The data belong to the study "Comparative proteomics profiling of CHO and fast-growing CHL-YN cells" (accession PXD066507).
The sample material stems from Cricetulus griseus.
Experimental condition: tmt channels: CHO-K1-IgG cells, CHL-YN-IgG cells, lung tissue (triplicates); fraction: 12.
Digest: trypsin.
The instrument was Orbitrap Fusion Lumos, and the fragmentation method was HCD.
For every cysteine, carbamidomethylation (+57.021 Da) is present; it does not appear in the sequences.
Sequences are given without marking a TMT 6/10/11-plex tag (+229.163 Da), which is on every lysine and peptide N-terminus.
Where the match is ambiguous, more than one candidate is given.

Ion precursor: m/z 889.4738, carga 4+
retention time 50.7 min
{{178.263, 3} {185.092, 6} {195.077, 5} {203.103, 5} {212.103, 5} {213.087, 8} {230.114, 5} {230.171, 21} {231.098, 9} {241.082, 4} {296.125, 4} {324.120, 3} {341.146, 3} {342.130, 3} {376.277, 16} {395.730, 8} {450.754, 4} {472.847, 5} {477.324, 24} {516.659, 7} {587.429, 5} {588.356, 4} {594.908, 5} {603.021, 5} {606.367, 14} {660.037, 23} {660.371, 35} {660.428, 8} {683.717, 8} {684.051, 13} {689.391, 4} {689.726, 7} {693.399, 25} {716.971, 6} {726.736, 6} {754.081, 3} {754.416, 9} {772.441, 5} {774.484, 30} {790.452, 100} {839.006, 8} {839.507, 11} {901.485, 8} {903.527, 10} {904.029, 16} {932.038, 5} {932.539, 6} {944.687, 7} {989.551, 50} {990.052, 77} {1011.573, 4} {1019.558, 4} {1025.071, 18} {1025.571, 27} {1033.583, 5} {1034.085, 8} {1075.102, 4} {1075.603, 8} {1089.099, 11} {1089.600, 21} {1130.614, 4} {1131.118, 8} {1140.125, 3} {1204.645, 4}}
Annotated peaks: int PS 185.092, int TE-CO 203.103, int QT-H2O 212.103, int TE-H2O 213.087, int QT 230.114, whole tag 230.171, int TE 231.098, y1 376.277, y5 2+ 395.730, y6-H2O 2+ 450.754, b2 2+ 472.847, y2 477.324, b7 3+ 516.659, b1 587.429, y3-H2O 588.356, b4 2+ 594.908, y3 606.367, b11 3+ 660.037, b11 3+ M+1 660.371, b5 2+ 660.428, b12 3+ 683.717, b12 3+ M+1 684.051, y4 693.399, b6 2+ 716.971, y5-H2O 772.441, b7 2+ 774.484, y5 790.452, b8 2+ 839.006, b8 2+ M+1 839.507, y6-NH3 901.485, b9 2+ 903.527, b9 2+ M+1 904.029, b10 2+ 932.038, b10 2+ M+1 932.539, b2 944.687, b11 2+ 989.551, b11 2+ M+1 990.052, y7 1019.558, b12 2+ 1025.071, b12 2+ M+1 1025.571, b13 2+ 1089.099, b13 2+ M+1 1089.600, b14-H2O 2+ 1130.614, b14-NH3 2+ 1131.118
Possible sequences:
1. KKPFMLDEEGDAQTEETQPSETK | 0.99
Precursor error: +0.8 ppm
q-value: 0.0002
Species: Cricetulus griseus
Neutral mass: 3553.866 Da